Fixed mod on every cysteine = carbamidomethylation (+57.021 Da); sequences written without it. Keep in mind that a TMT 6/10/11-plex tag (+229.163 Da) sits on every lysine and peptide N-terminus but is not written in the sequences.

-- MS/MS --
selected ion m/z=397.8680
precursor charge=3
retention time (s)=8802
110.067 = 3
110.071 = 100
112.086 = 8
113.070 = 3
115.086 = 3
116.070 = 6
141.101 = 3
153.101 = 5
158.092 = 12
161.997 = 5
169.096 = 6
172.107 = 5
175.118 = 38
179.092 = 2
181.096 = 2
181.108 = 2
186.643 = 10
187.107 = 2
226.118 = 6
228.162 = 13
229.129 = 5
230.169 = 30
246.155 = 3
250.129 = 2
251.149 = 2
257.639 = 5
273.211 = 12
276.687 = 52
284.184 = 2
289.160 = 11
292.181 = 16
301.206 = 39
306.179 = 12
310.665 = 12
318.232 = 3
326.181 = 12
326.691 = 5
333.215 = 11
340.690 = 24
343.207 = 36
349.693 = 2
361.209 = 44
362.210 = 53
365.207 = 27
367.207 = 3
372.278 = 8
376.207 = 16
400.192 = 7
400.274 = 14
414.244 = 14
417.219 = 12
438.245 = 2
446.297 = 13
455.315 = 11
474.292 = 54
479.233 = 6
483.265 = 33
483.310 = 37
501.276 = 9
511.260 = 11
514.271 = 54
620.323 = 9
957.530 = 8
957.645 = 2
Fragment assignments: y1 at 175.118, y2 at 246.155, y3 at 343.207, y3++ at 172.107, y4 at 414.244, b1 at 361.209, b2 at 474.292, b3++ at 306.179, y1-NH3 at 158.092, y2-NH3 at 229.129, y3-NH3 at 326.181, y5-H3PO4 at 483.265, y6-H3PO4 at 620.323, y6-H3PO4++ at 310.665, y7-H3PO4++ at 367.207, b4-H3PO4++ at 340.690, b5-H3PO4++ at 376.207, a1 at 333.215, a2 at 446.297, prec-H3PO4+++ at 365.207, int(AP-CO) at 141.101, int(AP) at 169.096, int(LH) at 251.149, imm H at 110.071, imm R-NH3 at 112.086, intact tag at 230.169
Leading candidate: MLHS[+79.9663]APAR (high)
Chemical formula: C45[13C]4H84N14[15N]O15PS
Calculated monoisotopic mass: 1190.5834 Da
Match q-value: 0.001
Organism: Chlamydomonas reinhardtii
Measured neutral mass: 1190.582 Da

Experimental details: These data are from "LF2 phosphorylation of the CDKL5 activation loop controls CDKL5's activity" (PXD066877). This one is from Chlamydomonas reinhardtii. Proteins were subjected to digestion with trypsin. Frag. method: HCD.